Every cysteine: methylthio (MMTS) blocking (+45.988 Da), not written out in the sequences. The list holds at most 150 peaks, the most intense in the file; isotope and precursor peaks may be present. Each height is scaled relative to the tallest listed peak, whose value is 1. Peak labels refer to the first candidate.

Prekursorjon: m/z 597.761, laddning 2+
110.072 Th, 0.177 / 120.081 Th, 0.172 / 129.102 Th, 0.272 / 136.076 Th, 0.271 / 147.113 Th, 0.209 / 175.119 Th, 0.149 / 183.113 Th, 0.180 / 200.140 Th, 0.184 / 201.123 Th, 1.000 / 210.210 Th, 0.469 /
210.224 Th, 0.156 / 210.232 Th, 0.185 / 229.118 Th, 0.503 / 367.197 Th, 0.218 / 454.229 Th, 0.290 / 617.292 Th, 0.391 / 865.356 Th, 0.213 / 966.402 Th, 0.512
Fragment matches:
y1-18 129.10
Imm-Y 136.08
y1 147.11
a2 201.12
b2 229.12
y3 367.20
y4 454.23
y5 617.29
y7 865.36
y8 966.40
What it could be:
1. VETCVYSGYK 99%
Modifications: only the fixed ones
Elemental formula: C52H79N11O17S2
Bonds covered: 6 of 9
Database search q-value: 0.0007
Protein: Large ribosomal subunit protein eL24 (rpl-24, O01868)
Protein's organism: Caenorhabditis elegans
Neutral mass: 1193.507 Da
Stretches of unproven order: V1-E2, C4-V5, G8-Y9

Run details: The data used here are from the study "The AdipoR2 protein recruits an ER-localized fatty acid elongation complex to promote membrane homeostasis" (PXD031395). Organisms in this study: Caenorhabditis elegans and Homo sapiens. Conditions of this sample: material: whole worms; genotype: HA::PAQR-2 (endogenous tag); extract: anti-HA immunoprecipitate; method: Q Exactive HF, HCD. The peptides result from digestion with trypsin. Frag. method: HCD.